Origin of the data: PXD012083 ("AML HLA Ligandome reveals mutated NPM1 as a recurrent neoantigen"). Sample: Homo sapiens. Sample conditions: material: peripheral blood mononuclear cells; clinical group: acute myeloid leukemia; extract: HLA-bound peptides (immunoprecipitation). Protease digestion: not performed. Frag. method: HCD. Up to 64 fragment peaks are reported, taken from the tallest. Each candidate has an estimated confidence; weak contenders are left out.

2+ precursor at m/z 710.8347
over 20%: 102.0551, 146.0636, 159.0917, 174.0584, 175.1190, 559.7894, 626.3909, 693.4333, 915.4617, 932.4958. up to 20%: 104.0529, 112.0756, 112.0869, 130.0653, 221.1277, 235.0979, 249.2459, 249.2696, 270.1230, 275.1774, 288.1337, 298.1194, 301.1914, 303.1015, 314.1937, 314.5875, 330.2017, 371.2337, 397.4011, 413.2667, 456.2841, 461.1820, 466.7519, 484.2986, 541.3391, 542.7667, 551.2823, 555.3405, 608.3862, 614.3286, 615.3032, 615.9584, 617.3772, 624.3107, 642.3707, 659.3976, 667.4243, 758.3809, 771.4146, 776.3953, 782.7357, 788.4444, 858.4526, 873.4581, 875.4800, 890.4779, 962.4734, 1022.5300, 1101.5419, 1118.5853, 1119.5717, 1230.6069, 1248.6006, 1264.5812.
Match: (+42.01)-MEWGSESAAVRR
Conf.: 99%
PTMs: acetylation on the N-terminus
Monoisotopic mass: 1419.6565 Da
Error: -1.2 ppm
Protein match: Endoplasmic reticulum metallopeptidase 1 (ERMP1, Q7Z2K6)
Protein positions: 1-12
Precursor neutral mass: 1419.655 Da
Order not fixed by the main ion series: S7-R11
Explained peaks: 175.1190 is y1, 659.3976 is y6, 330.2017 is y6(2+), 788.4444 is y7, 875.4800 is y8, 932.4958 is y9, 466.7519 is y9(2+), 1118.5853 is y10, 559.7894 is y10(2+), 624.3107 is y11(2+), 174.0584 is b1, 303.1015 is b2, 314.1937 is y2-17, 413.2667 is y3-17, 484.2986 is y4-17, 555.3405 is y5-17, 642.3707 is y6-17, 771.4146 is y7-17, 858.4526 is y8-17, 915.4617 is y9-17, 1101.5419 is y10-17, 551.2823 is y10-17(2+), 1230.6069 is y11-17, 615.3032 is y11-18(2+), 146.0636 is a1, 461.1820 is a3, 102.0551 is immonium E, 104.0529 is immonium M, 112.0869 is immonium R-17, 159.0917 is immonium W